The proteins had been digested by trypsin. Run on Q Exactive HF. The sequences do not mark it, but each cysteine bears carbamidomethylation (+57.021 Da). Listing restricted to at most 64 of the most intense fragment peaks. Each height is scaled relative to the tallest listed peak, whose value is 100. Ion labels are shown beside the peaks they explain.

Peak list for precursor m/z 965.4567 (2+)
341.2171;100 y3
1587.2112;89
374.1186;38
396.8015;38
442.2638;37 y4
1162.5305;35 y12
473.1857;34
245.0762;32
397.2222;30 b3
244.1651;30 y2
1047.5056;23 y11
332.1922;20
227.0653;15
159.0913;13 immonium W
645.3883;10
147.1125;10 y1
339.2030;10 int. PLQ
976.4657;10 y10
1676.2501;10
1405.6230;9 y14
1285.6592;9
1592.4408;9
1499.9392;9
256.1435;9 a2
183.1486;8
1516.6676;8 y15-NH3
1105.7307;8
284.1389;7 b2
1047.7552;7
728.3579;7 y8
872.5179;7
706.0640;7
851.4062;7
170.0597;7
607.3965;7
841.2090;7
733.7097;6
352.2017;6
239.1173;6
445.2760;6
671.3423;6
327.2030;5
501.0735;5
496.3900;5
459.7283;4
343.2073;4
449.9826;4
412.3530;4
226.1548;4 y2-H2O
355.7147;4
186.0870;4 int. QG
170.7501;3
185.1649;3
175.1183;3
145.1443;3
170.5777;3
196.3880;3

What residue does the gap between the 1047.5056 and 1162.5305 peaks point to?
The spacing comes out at 115.0249. That corresponds to aspartate (D), residue mass 115.0269.

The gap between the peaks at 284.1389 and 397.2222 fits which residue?
They sit 113.0833 apart, and that matches leucine or isoleucine (L/I) (residue mass 113.0841).

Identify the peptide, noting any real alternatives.
WPLQGWDATFGGGDTPPK - almost certain, 99%

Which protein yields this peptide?
Glutathione S-transferase class-mu 26 kDa isozyme (P15964), residues 201 to 218; the same sequence is also encoded elsewhere (other genes: 1).

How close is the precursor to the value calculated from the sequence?
The calculated m/z equals 965.4601; accordingly, the error equals -3.6 ppm.

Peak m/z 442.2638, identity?
What appears at m/z 442.2638 is y4, namely the last 4 residues (TPPK), charge 1+.